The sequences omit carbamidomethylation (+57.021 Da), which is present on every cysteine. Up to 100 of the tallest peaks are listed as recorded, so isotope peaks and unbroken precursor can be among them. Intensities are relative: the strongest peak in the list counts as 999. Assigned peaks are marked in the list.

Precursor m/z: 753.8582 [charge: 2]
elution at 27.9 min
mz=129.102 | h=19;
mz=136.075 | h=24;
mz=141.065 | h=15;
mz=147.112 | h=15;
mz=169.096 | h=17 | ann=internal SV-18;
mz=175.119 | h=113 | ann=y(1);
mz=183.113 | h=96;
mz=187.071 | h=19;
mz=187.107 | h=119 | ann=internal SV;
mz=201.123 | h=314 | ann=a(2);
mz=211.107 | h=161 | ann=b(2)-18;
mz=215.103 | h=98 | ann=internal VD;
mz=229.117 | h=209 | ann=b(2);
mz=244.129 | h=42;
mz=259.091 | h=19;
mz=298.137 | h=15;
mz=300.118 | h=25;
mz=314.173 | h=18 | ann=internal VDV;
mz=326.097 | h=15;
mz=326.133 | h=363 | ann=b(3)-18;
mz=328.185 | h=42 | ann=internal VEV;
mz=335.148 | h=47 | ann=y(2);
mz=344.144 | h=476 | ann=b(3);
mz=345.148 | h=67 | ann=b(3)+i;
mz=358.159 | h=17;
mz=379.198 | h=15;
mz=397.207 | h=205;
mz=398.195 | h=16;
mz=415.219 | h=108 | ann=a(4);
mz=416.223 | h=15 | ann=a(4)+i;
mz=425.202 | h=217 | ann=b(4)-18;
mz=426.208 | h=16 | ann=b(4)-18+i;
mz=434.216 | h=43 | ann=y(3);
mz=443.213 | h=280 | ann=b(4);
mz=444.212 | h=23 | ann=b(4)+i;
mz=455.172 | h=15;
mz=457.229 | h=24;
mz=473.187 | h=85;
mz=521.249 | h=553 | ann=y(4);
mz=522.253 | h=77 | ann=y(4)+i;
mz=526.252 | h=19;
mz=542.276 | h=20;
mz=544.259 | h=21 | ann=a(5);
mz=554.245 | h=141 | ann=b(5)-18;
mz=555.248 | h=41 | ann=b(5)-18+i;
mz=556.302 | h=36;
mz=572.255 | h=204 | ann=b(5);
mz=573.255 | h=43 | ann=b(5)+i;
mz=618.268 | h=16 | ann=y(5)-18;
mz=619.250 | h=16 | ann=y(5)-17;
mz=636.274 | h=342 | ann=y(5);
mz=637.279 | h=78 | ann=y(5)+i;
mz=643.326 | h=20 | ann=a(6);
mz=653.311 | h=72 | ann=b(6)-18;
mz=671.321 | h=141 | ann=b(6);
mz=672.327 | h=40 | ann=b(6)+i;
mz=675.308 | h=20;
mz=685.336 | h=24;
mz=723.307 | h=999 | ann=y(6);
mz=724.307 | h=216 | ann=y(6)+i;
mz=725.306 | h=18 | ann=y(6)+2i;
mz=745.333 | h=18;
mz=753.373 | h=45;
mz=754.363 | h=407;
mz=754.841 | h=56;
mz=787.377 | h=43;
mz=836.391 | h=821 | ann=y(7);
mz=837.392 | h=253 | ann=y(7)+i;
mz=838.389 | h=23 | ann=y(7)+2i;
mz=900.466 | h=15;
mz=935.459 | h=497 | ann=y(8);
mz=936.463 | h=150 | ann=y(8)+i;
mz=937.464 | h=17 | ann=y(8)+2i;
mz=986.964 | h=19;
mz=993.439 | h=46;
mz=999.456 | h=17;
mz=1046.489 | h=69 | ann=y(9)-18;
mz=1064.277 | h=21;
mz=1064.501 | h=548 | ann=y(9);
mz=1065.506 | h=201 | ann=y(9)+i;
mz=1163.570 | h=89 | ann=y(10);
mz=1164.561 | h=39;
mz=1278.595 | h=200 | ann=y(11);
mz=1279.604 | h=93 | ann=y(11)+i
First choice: EVDVEVISN(deam)SVCR
Estimated confidence: near certain, 99%
Could also be: none
Modifications: deamidation on N9 | Elemental formula: C61H103N17O25S | Calculated mass: 1505.7032 Da | Matched intensity: 85% | Bonds covered: 11 of 12 | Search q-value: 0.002

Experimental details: Salivary glands of four mature females per species dissected, sonicated in extraction buffer, centrifuged; reduced, alkylated, 2D Clean-Up Kit, in-solution trypsin digestion; nanoLC-ESI Q Exactive Plus, positive mode. Conditions of this sample: material: salivary glands (mature females); extract: soluble protein, trypsin digest. Proteins were proteolysed with trypsin. Acquisition instrument: Q Exactive Plus.